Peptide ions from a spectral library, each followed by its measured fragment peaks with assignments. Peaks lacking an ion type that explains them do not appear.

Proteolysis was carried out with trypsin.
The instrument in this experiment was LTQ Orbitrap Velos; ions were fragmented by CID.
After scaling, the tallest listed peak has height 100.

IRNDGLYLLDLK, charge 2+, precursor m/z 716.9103
moz: 242.186; I: 5; ion: y(2)-H2O
moz: 260.196; I: 33; ion: y(2)
moz: 375.225; I: 9; ion: y(3)
moz: 473.262; I: 4; ion: b(8)(2+)
moz: 488.310; I: 8; ion: y(4)
moz: 499.262; I: 38; ion: b(4)
moz: 587.316; I: 16; ion: b(10)(2+)
moz: 601.391; I: 6; ion: y(5)
moz: 669.363; I: 9; ion: b(6)
moz: 764.451; I: 6; ion: y(6)
moz: 832.432; I: 16; ion: b(7)
moz: 934.560; I: 31; ion: y(8)
moz: 945.515; I: 19; ion: b(8)
moz: 1058.599; I: 18; ion: b(9)
moz: 1156.593; I: 4; ion: b(10)-NH3
moz: 1163.636; I: 4; ion: y(10)
moz: 1173.626; I: 100; ion: b(10)
moz: 1286.708; I: 19; ion: b(11)
Reliability: secure, 99%

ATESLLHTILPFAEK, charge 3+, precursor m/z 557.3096
moz: 145.097; I: 1; ion: a(2)
moz: 173.092; I: 2; ion: b(2)
moz: 284.123; I: 4; ion: b(3)-H2O
moz: 296.161; I: 7; ion: y(5)(2+)
moz: 352.702; I: 9; ion: y(6)(2+)
moz: 367.695; I: 2; ion: b(7)-H2O(2+)
moz: 376.702; I: 2; ion: b(7)(2+)
moz: 389.163; I: 1; ion: b(4)
moz: 418.217; I: 3; ion: b(8)-H2O(2+)
moz: 427.223; I: 1; ion: b(8)(2+)
moz: 459.771; I: 2; ion: y(8)(2+)
moz: 474.761; I: 10; ion: b(9)-H2O(2+)
moz: 483.767; I: 29; ion: b(9)(2+)
moz: 499.950; I: 2; ion: y(13)(3+)
moz: 500.286; I: 2; ion: y(13)(3+)+i
moz: 502.251; I: 8; ion: b(5)
moz: 528.298; I: 7; ion: y(9)(2+)
moz: 531.302; I: 10; ion: b(10)-H2O(2+)
moz: 533.631; I: 7; ion: y(14)(3+)
moz: 540.310; I: 22; ion: b(10)(2+)
moz: 575.835; I: 4; ion: y(10)-H2O(2+)
moz: 584.840; I: 27; ion: y(10)(2+)
moz: 591.313; I: 30; ion: y(5)
moz: 597.328; I: 1; ion: b(6)-H2O
moz: 615.331; I: 1; ion: b(6)
moz: 641.386; I: 4; ion: y(11)(2+)
moz: 675.895; I: 2; ion: y(12)-H2O(2+)
moz: 684.898; I: 28; ion: y(12)(2+)
moz: 704.397; I: 37; ion: y(6)
moz: 740.414; I: 14; ion: y(13)-H2O(2+)
moz: 749.419; I: 100; ion: y(13)(2+)
moz: 752.393; I: 2; ion: b(7)
moz: 790.939; I: 1; ion: y(14)-H2O(2+)
moz: 799.944; I: 5; ion: y(14)(2+)
moz: 817.485; I: 2; ion: y(7)
moz: 853.437; I: 2; ion: b(8)
moz: 918.532; I: 3; ion: y(8)
moz: 966.531; I: 5; ion: b(9)
moz: 1079.619; I: 2; ion: b(10)
Reliability: secure, 99%

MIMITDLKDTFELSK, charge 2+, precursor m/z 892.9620
moz: 347.228; I: 12; ion: y(3)
moz: 376.172; I: 18; ion: b(3)
moz: 476.271; I: 6; ion: y(4)
moz: 489.257; I: 7; ion: b(4)
moz: 590.305; I: 7; ion: b(5)
moz: 623.340; I: 9; ion: y(5)
moz: 648.838; I: 15; ion: y(11)(2+)
moz: 724.387; I: 40; ion: y(6)
moz: 761.899; I: 7; ion: y(13)-H2O(2+)
moz: 762.383; I: 7; ion: y(13)-NH3(2+)
moz: 770.899; I: 100; ion: y(13)(2+)
moz: 800.401; I: 6; ion: b(7)-H2O
moz: 818.419; I: 15; ion: b(7)
moz: 827.445; I: 10; ion: y(14)(2+)
moz: 839.415; I: 58; ion: y(7)
moz: 967.509; I: 42; ion: y(8)
moz: 1061.537; I: 25; ion: b(9)
moz: 1080.596; I: 48; ion: y(9)
moz: 1162.587; I: 8; ion: b(10)
moz: 1177.619; I: 7; ion: y(10)-H2O
moz: 1178.587; I: 7; ion: y(10)-NH3
moz: 1195.624; I: 39; ion: y(10)
moz: 1278.653; I: 7; ion: y(11)-H2O
moz: 1296.669; I: 83; ion: y(11)
moz: 1309.643; I: 8; ion: b(11)
moz: 1409.760; I: 14; ion: y(12)
moz: 1438.694; I: 16; ion: b(12)
moz: 1540.792; I: 12; ion: y(13)
moz: 1551.774; I: 14; ion: b(13)
moz: 1638.809; I: 7; ion: b(14)
Reliability: secure, 99%